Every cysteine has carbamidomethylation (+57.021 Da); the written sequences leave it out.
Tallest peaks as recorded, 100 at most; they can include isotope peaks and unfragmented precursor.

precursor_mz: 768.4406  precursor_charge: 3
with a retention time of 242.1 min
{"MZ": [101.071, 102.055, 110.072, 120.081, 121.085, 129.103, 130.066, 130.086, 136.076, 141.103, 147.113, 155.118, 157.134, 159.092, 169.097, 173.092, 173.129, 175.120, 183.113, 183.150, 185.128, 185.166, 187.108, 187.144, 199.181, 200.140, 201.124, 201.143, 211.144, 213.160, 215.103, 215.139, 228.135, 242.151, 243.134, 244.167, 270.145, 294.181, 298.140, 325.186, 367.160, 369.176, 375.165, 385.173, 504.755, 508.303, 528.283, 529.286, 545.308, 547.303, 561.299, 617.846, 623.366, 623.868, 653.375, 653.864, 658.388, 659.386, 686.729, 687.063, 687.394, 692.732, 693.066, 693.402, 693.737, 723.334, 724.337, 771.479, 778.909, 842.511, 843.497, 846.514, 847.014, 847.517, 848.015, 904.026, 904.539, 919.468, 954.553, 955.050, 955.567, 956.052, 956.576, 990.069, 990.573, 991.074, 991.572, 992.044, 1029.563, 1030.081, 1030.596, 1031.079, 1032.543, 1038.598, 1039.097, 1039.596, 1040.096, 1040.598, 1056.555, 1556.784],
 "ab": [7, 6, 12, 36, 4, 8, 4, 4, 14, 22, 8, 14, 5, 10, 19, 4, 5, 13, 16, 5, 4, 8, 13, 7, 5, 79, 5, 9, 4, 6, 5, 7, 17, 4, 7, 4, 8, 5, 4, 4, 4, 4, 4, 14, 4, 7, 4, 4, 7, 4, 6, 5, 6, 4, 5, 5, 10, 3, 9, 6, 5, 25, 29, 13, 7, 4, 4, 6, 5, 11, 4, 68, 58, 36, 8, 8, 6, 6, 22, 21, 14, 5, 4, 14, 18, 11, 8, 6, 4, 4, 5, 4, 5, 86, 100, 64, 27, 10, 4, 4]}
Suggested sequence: NLPATDPLQRELLALIQLER, 99%
PTMs: none
Molecular formula: C102H175N29O31
Theoretical neutral mass: 2302.3009 Da
Precursor mass error: -0.4 ppm
Bond coverage: 10 of 19
Species: Homo sapiens
Measured neutral mass: 2302.300 Da
Residues the ladder does not order: N1-L2, P7-L13, Q17-E19
Ion assignments: 1039.097 = y(18)^2 isotope, 1038.598 = y(18)^2, 200.140 = a(2), 846.514 = y(14)^2, 1039.596 = y(18)^2 2nd isotope, 847.014 = y(14)^2 isotope, 847.517 = y(14)^2 2nd isotope, 693.066 = y(18)^3 isotope, 1040.096 = y(18)^2 3rd isotope, 692.732 = y(18)^3, 954.553 = y(16)^2, 141.103 = int. PA-28, 955.050 = y(16)^2 isotope, 169.097 = int. PA, 990.573 = y(17)^2 isotope, 228.135 = b(2), 990.069 = y(17)^2, 385.173 = int. PATD, 693.402 = y(18)^3 2nd isotope, 175.120 = y(1), 842.511 = y(7), 991.074 = y(17)^2 2nd isotope, 658.388 = y(5), 201.143 = a(2) isotope, 904.026 = y(15)^2, 848.015 = y(14)^2 3rd isotope, 991.572 = y(17)^2 3rd isotope, 270.145 = int. PAT, 693.737 = y(18)^3 3rd isotope, 101.071 = Imm-Q, 215.139 = int. EL-28, 243.134 = int. EL, 545.308 = y(4), 771.479 = y(6), 102.055 = Imm-E, 157.134 = int. LA-28, 183.150 = int. LP-28, 211.144 = int. LP, 173.092 = int. AT, 185.128 = int. LA, 242.151 = int. LQ, 325.186 = b(3), 1030.081 = y(18)-17^2, 528.283 = y(4)-17, 659.386 = y(5) isotope

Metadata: In terms of species, the sample is from Homo sapiens. Peptides were fragmented with HCD.